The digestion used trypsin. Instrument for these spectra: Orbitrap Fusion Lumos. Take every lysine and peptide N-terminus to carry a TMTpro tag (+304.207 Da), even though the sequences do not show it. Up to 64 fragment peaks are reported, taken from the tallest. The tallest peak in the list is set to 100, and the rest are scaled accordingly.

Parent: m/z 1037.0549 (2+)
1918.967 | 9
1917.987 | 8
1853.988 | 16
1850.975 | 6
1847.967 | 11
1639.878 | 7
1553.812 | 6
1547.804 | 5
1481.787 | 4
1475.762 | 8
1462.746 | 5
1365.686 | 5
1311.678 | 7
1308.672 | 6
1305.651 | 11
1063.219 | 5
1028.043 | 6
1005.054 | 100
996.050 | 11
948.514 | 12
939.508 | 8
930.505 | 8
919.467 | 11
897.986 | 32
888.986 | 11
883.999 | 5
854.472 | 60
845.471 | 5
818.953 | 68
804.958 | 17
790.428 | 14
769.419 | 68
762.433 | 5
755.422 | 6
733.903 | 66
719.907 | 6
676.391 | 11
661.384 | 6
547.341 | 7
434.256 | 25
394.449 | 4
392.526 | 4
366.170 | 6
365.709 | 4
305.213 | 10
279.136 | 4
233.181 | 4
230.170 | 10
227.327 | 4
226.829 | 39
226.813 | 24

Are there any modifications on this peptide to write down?
Yes. Present: oxidation on M12.

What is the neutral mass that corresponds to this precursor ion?
2072.095 Da = 2 × (m/z − 1.00728).

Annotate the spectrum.
279.136 y2
366.170 y3
434.256 b1
547.341 b2
661.384 b3
790.428 b4
919.467 b5
676.391 b6++
733.903 b7++
769.419 b8++
818.953 b9++
854.472 b10++
897.986 b11++
845.471 b10-H2O++
888.986 b11-H2O++
762.433 a4
1005.054 parent-CH4SO++
1028.043 parent-H2O++
305.213 whole tag

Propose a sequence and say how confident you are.
ELNEEKDAVASM[Oxidation]L (prob. 99%)

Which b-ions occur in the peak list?
b1, b2, b3, b4, b5, b6, b7, b8, b9, b10 and b11.

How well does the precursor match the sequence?
m/z calculated: 1037.0551. Resulting error: -0.2 ppm.

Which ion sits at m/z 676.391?
At m/z 676.391: b6++, corresponding to the first 6 residues (ELNEEK), charge 2+.